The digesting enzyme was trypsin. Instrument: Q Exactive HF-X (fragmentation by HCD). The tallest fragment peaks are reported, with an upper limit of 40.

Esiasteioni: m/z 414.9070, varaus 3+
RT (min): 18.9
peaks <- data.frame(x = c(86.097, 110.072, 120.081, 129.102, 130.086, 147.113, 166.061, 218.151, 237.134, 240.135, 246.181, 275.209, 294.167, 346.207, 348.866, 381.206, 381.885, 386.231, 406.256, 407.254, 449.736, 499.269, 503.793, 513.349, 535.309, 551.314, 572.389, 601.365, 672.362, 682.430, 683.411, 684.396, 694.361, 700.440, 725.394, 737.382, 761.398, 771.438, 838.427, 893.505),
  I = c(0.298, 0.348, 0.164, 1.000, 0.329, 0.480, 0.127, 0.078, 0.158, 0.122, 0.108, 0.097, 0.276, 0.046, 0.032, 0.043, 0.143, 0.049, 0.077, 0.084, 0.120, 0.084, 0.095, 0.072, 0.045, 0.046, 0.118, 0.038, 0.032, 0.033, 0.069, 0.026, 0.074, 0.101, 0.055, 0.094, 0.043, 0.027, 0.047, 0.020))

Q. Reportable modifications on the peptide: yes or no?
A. The answer is no.

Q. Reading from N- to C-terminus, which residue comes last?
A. Lysine, symbol K.

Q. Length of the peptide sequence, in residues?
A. 10 residues.

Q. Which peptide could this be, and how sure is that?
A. VHLQRHPEVK
Conf.: almost certain

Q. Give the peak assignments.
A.
| m/z | ion |
|---|---|
| 86.097 | imm(L/I) |
| 110.072 | imm(H) |
| 129.102 | y1-H2O |
| 130.086 | y1-NH3 |
| 147.113 | y1 |
| 237.134 | b2 |
| 246.181 | y2 |
| 381.885 | y9+++ |
| 499.269 | b8++ |
| 503.793 | y8++ |
| 535.309 | HLQR internal |
| 771.438 | b6 |
Likely co-fragmented peptide: RHLTGEFEKK/3 at m/z 415.56, with y2 275.209, b2 294.167, b3 407.254, y4 551.314, b6 694.361, y6 737.382, y7 838.427